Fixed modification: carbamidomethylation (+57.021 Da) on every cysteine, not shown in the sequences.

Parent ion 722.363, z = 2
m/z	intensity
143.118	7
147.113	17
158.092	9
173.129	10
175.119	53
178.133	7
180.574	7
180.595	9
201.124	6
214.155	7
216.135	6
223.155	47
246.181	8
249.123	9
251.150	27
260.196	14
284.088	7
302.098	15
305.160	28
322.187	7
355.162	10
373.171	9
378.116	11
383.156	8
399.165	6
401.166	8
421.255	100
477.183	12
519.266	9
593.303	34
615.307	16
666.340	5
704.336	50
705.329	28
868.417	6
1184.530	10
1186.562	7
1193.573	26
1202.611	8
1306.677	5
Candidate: HIGNLNEFSGDLK
Chance of being right: 90%
Other possibilities: n/a
Elemental formula: C63H98N18O21
Explained intensity: 23%
Bond coverage: 4 of 12
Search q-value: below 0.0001
Protein: Transferrin receptor protein 2 (Tfr2, B2GUY2)
Residues: 648-660
Measured neutral mass: 1442.711 Da
Interpreted peaks: y1 = 147.113, a2 = 223.155, b2 = 251.150, y2 = 260.196, internal SGDL = 373.171, y6 = 666.340, b11 = 1184.530, y11 = 1193.573

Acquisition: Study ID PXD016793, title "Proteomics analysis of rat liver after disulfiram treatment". The sample was sourced from Rattus norvegicus. Protein digestion was performed with trypsin. MS2 spectra: HCD, acquired on Q Exactive.